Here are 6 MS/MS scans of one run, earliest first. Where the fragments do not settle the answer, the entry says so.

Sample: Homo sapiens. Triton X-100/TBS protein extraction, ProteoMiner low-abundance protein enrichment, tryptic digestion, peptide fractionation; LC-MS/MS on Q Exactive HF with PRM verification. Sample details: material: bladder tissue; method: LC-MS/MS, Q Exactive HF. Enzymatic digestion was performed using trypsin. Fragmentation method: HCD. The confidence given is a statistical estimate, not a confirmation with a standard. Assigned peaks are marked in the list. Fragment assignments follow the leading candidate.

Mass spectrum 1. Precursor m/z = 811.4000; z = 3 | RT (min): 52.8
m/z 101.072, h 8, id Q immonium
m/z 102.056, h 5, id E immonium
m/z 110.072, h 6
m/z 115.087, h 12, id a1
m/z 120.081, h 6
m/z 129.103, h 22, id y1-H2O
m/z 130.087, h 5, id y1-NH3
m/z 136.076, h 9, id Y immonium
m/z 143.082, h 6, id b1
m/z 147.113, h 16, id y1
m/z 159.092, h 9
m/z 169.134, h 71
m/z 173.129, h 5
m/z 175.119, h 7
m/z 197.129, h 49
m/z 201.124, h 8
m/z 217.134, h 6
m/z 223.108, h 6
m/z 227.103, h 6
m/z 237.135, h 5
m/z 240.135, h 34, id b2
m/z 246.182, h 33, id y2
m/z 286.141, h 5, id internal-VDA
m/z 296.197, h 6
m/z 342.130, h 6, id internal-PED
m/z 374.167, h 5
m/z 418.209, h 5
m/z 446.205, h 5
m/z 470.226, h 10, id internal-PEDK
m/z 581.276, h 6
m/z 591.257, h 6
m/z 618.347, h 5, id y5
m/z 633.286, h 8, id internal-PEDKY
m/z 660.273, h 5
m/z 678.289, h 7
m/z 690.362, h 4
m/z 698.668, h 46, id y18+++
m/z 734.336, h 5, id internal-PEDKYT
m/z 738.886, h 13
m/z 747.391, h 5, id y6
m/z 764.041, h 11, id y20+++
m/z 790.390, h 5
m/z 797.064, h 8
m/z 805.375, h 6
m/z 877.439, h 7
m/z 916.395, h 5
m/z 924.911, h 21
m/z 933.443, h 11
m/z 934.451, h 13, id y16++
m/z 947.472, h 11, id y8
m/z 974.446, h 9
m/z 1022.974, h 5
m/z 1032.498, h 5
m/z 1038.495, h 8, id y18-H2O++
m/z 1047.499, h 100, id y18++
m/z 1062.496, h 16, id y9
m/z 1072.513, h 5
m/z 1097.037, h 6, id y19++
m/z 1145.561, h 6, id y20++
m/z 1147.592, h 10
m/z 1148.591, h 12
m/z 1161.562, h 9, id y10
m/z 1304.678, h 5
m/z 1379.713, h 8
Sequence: [Carbamyl]-VPVPEDKYTAQVDAEEKEDVK
How sure: 99%
Cleavages seen: 11 of 20; From protein: ATP synthase peripheral stalk subunit d, mitochondrial (ATP5PD, O75947); Organism: Homo sapiens

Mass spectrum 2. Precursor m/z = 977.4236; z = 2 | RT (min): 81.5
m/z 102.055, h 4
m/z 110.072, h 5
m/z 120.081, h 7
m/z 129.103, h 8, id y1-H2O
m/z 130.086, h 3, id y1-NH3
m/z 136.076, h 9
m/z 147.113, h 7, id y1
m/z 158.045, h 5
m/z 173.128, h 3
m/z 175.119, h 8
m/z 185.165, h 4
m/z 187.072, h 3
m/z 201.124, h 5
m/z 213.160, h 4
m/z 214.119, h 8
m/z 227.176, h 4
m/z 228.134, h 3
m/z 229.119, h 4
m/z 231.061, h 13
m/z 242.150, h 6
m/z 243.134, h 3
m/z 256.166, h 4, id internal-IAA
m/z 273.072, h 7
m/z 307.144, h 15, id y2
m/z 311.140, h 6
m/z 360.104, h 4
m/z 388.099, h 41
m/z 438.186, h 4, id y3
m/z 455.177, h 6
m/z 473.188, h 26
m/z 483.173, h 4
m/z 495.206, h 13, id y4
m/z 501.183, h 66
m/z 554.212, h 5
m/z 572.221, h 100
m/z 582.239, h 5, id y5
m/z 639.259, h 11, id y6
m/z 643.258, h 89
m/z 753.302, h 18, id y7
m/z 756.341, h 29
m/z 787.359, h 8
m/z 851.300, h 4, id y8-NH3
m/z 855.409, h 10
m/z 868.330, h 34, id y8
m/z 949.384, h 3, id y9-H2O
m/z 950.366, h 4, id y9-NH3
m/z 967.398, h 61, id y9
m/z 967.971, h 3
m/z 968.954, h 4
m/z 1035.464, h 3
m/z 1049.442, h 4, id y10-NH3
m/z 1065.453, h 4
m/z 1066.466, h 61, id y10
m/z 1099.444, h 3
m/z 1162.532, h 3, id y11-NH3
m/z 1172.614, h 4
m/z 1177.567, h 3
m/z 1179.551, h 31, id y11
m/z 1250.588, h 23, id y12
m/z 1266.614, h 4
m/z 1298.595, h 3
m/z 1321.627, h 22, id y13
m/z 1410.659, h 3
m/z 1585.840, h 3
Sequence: [Carbamyl]-MDDDIAALVVDNGSGMC[Carbamidomethyl]K
How sure: 99%
Cleavages seen: 13 of 17; From protein: Actin, cytoplasmic 1 (ACTB, P60709); Organism: Homo sapiens

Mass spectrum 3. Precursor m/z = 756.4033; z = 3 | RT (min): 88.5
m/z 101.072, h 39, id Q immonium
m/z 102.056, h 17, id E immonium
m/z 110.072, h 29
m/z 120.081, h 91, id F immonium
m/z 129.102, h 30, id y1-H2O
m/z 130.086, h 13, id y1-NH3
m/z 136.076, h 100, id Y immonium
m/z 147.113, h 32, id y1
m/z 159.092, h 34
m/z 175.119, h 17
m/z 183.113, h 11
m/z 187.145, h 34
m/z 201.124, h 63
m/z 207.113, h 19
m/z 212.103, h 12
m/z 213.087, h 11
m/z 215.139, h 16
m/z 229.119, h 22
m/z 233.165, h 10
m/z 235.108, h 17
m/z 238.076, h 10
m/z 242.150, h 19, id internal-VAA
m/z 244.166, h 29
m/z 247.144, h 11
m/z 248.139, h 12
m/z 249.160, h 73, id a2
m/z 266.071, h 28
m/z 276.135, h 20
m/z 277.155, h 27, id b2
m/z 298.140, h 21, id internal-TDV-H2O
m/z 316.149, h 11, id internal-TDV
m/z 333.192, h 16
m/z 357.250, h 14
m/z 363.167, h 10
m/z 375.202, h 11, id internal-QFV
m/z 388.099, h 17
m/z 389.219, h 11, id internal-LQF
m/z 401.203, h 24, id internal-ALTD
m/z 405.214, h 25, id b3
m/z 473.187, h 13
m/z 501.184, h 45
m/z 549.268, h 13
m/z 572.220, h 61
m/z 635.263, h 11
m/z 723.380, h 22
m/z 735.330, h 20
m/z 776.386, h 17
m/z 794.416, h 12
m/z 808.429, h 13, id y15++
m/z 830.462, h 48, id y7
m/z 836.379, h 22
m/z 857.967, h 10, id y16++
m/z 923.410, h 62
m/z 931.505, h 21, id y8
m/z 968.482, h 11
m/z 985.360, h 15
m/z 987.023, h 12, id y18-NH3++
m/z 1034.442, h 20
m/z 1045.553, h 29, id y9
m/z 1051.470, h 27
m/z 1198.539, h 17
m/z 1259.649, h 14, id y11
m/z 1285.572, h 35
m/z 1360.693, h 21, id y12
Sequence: YLQFVAALTDVNTPDETKLK picked at isotope +1
How sure: 90%
Cleavages seen: 10 of 19; From protein: Transformation/transcription domain-associated protein (TRRAP, Q9Y4A5); Organism: Homo sapiens

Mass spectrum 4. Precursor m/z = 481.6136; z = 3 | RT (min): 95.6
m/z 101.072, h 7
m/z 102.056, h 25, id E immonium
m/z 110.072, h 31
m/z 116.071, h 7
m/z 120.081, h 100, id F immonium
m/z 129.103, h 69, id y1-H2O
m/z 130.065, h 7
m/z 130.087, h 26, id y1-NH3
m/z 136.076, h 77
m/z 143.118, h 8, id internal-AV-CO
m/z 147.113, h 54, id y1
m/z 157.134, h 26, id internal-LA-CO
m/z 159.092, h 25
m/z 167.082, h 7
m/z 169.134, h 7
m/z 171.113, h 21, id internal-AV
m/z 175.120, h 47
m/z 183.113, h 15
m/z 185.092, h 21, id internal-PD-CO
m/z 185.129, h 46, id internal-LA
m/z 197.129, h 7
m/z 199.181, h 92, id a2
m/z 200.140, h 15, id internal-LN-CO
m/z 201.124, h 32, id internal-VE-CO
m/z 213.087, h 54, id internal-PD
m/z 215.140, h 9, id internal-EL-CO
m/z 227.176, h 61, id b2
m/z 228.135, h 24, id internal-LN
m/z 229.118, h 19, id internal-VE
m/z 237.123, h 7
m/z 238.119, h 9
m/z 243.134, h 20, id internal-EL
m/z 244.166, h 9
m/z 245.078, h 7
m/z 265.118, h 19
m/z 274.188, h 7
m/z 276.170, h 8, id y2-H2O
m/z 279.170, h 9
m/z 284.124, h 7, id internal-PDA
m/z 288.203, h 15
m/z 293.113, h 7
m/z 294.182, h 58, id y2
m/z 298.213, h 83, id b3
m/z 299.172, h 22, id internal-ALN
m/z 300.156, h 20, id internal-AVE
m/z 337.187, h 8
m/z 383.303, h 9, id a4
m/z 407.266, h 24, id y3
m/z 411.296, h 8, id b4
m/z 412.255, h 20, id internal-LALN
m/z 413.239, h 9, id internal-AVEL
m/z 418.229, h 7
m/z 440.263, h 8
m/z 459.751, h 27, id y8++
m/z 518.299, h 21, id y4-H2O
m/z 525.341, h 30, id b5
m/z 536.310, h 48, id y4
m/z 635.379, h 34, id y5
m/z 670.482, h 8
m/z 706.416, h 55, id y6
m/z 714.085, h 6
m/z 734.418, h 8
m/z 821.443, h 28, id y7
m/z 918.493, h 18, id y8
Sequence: LLALNPDAVELFK
How sure: 99%
Cleavages seen: 11 of 12; From protein: Ubiquitin-associated domain-containing protein 1 (UBAC1, Q9BSL1); Organism: Homo sapiens

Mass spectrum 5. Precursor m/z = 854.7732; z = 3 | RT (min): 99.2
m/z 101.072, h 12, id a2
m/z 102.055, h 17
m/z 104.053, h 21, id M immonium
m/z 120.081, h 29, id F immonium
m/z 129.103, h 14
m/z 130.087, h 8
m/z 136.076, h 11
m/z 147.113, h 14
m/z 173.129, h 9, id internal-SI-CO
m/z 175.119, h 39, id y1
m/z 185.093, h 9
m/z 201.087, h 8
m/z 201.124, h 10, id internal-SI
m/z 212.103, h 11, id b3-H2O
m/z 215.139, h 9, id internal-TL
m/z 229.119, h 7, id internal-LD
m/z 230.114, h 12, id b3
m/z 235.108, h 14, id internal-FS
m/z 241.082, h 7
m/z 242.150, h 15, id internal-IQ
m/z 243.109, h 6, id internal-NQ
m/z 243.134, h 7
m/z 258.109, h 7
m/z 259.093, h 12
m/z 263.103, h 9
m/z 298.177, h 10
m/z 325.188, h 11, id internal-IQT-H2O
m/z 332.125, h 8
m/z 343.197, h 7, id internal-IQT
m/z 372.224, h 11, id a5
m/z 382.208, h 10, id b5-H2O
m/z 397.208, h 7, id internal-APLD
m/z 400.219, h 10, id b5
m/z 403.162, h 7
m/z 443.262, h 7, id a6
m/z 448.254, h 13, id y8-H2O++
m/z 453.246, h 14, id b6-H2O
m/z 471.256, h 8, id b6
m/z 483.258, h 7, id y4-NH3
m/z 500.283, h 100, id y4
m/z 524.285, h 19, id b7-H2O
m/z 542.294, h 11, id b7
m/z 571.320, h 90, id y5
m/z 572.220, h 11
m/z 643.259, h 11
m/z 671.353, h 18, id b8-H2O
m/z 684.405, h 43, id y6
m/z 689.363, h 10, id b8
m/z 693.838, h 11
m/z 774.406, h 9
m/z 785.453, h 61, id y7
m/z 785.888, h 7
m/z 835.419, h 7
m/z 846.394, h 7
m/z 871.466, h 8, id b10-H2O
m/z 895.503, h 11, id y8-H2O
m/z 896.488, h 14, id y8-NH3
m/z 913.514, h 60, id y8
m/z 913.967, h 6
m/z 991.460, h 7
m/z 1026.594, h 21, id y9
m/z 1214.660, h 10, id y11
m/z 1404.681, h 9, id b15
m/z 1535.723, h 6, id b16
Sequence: AGTGLAAFSINQDTGMIQTLAPLDR picked at isotope +1
How sure: 90%
Cleavages seen: 14 of 24; From protein: Protocadherin Fat 2 (FAT2, Q9NYQ8); Organism: Homo sapiens

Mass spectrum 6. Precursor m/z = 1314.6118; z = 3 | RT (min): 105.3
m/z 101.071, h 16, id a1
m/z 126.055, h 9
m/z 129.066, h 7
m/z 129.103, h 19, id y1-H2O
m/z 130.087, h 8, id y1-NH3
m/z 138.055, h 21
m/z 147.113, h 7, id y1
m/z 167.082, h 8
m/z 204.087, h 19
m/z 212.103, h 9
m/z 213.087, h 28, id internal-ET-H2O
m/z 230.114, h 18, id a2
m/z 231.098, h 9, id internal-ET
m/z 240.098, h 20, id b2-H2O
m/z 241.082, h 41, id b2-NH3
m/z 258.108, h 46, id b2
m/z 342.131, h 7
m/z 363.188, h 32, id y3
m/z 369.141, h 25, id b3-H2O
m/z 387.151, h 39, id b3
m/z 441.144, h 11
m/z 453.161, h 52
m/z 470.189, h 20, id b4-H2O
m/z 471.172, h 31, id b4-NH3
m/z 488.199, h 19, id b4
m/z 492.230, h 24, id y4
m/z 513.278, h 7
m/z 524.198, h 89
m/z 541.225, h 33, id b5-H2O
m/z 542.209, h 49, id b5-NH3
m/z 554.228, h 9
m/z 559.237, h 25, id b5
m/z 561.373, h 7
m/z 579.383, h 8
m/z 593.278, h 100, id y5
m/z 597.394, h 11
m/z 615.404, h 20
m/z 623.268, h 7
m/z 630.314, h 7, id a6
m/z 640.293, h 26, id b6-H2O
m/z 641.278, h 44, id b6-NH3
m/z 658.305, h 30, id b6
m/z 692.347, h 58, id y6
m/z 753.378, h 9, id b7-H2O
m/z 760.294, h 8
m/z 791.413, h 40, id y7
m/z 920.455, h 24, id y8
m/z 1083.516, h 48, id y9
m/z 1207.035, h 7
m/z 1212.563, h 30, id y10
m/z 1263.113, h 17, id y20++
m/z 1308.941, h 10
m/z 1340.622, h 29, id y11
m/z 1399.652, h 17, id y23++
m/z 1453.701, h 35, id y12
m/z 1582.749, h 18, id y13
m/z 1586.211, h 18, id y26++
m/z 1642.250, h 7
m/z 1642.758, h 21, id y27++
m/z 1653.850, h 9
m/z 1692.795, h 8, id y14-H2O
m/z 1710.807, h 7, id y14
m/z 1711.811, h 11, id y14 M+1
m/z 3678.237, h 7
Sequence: QEETAVLEEDSADWEKELQ[Deamidated]QELQEYEVVTESEK
How sure: 80%
Other candidates: QEETAVLEEDSADWEKELQQELQEYEVVTESEK picked at isotope +1 (5%)
The extra dalton could be deamidation or an isotope peak.
From protein: Synapse-associated protein 1 (SYAP1, Q96A49); Organism: Homo sapiens